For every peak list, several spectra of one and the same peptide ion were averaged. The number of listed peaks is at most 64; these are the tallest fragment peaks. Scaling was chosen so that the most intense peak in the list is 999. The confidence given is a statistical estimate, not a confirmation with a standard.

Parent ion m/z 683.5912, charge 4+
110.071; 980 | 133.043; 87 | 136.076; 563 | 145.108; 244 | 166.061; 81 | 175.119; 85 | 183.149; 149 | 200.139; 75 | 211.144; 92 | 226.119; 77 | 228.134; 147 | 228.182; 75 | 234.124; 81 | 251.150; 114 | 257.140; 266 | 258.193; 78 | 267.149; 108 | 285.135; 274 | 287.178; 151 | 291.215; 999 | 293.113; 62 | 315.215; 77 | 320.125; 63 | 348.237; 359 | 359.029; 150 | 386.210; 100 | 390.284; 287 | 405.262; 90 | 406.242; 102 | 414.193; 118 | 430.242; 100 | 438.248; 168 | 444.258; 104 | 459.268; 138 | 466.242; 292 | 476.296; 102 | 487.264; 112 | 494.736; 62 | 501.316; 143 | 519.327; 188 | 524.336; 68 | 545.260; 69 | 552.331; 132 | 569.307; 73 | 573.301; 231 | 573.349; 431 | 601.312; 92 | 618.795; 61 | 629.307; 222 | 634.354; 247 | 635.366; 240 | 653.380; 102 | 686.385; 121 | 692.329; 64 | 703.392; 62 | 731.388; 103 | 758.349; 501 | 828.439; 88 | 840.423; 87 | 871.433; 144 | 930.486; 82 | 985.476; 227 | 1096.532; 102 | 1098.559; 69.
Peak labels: 110.071 -> immonium H, 133.043 -> immonium C(cam), 136.076 -> immonium Y, 145.108 -> cleaved tag, 200.139 -> int(IN-CO), 228.134 -> int(IN), 251.150 -> int(IH), 257.140 -> int(HF-CO), 285.135 -> int(HF), 291.215 -> y1, 293.113 -> int(YE), 386.210 -> y5²⁺, 390.284 -> y2, 438.248 -> a3, 466.242 -> b3, 494.736 -> y7²⁺, 501.316 -> y3-H2O, 519.327 -> y3, 545.260 -> y8²⁺, 601.312 -> a4, 618.795 -> y9²⁺, 629.307 -> b4, 634.354 -> y4, 692.329 -> y10²⁺, 758.349 -> b5, 828.439 -> y6, 871.433 -> b6, 985.476 -> b7, 1098.559 -> b8
ID: (itraq4)-TGYYEINLIHFFTC(cam)GHDEVK(itraq4), 0.99
Modifications: an iTRAQ 4-plex tag on the N-terminus, carbamidomethylation on C14 and an iTRAQ 4-plex tag on K20 | Chemical formula: C120[13C]6H183N29[15N]2O35S | Calculated monoisotopic mass: 2730.3356 Da | Cleavages seen: 16 of 19

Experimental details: In terms of species, the sample is from Plasmodium falciparum. Acquired with HCD fragmentation.